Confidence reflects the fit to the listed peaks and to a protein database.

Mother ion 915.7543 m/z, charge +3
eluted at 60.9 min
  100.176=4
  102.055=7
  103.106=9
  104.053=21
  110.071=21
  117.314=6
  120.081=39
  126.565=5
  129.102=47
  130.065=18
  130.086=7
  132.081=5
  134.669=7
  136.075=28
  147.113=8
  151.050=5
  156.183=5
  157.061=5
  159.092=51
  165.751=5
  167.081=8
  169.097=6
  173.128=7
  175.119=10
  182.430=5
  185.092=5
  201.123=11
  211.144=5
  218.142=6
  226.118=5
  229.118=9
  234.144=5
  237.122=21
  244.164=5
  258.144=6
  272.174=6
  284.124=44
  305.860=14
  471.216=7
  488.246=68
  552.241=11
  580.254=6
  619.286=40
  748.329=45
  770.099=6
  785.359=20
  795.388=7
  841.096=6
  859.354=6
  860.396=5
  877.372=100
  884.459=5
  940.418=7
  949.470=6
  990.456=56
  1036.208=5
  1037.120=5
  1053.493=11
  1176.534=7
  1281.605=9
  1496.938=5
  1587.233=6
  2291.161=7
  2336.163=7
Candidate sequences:
1. DLEGHPQYLLDSNSWIEEMPSER - 0.99
Mods: none
Elemental formula: C119H177N31O42S
Calculated monoisotopic mass: 2744.2388 Da
Intensity explained: 60%
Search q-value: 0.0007
Order not fixed by the main ion series: D1-L2, E3-H5, P6-Y8, L10-D11, S12-S14, P20-E22
Interpreted peaks: {"102.06": "imm E", "104.05": "imm M", "110.07": "imm H", "136.08": "imm Y", "159.09": "imm W", "167.08": "int(PS-18)", "175.12": "y1", "185.09": "int(PS)", "201.12": "a2", "226.12": "int(PQ)", "229.12": "b2", "471.22": "y4-17", "488.25": "y4", "552.24": "b5", "580.25": "y9-17(2+)", "619.29": "y5", "748.33": "y6", "785.36": "b14(2+)", "859.35": "y7-18", "877.37": "y7", "940.42": "b8", "990.46": "y8", "1053.49": "b9", "1176.53": "y9", "1281.61": "b11"}

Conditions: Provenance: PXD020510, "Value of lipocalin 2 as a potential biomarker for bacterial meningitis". The sample comes from Homo sapiens. Recorded for this sample: material: cerebrospinal fluid. Enzyme used for proteolysis: trypsin. The instrument in this experiment was Q Exactive HF.